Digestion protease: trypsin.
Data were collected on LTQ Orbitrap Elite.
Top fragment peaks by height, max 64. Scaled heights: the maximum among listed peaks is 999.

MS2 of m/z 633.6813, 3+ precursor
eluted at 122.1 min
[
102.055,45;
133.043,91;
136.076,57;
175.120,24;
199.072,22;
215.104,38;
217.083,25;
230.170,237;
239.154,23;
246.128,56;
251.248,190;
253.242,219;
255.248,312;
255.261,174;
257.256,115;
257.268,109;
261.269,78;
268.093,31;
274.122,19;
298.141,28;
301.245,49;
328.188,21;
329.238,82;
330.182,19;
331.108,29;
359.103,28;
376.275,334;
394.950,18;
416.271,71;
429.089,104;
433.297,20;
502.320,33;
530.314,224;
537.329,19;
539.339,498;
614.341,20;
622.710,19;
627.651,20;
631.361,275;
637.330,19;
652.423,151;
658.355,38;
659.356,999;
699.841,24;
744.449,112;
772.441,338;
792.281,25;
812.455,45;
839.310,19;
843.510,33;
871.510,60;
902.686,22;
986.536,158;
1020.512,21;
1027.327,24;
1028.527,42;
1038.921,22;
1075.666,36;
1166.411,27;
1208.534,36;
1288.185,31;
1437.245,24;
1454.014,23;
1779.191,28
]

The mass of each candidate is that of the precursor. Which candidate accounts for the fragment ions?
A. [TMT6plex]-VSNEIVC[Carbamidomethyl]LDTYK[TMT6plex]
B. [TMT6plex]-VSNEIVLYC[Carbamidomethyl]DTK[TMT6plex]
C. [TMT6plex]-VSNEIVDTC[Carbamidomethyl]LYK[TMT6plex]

Chosen: C ([TMT6plex]-VSNEIVDTC[Carbamidomethyl]LYK[TMT6plex]).

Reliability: 0.99
Assignments:
y1: 376.275
y2: 539.339
y3: 652.423
y4: 812.455
y6: 1028.527
b1: 329.238
b2: 416.271
b3: 530.314
b4: 659.356
b5: 772.441
b6: 871.510
b7: 986.536
a1: 301.245
a3: 502.320
a4: 631.361
a5: 744.449
a6: 843.510
DT-H2O internal: 199.072
VD internal: 215.104
DT internal: 217.083
C[Carbamidomethyl]L-CO internal: 246.128
C[Carbamidomethyl]L internal: 274.122
IVD internal: 328.188
imm(E): 102.055
imm(C(cam)): 133.043
imm(Y): 136.076
tag ion: 230.170